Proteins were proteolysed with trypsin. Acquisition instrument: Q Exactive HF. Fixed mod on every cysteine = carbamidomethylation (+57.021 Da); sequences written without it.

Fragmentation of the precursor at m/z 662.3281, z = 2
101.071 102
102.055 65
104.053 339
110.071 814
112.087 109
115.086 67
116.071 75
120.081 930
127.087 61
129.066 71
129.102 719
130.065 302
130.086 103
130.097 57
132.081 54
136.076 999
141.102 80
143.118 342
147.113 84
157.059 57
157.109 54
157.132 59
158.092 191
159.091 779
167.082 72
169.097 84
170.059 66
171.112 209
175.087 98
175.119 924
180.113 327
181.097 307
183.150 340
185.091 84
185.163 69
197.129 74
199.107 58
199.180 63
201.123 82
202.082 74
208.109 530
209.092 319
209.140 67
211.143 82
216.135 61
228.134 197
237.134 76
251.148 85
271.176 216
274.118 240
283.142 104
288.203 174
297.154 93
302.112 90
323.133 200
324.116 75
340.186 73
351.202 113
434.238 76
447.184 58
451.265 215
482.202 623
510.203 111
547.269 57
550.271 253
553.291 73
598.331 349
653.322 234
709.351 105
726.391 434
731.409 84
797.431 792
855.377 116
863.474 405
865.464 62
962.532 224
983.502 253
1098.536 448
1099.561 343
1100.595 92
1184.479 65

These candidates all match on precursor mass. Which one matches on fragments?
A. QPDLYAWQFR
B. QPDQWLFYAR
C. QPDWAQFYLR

Candidate C. Matching b and y ions: 3 for A, 3 for B and 8 for C.

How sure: near certain
Fragment matches: a1 = 101.071, imm(R-NH3) = 112.087, imm(F) = 120.081, imm(Y) = 136.076, y1-H2O = 157.109, y1-NH3 = 158.092, imm(W) = 159.091, y1 = 175.119, b2-H2O = 208.109, b2-NH3 = 209.092, y2-NH3 = 271.176, int(DW-CO) = 274.118, y2 = 288.203, int(DW) = 302.112, b3-H2O = 323.133, b3-NH3 = 324.116, y3-NH3 = 434.238, y3 = 451.265, b4-NH3 = 510.203, y4 = 598.331, prec-H2O^2 = 653.322, y5 = 726.391, y6 = 797.431, b7-H2O = 855.377, y7 = 983.502, y8 = 1098.536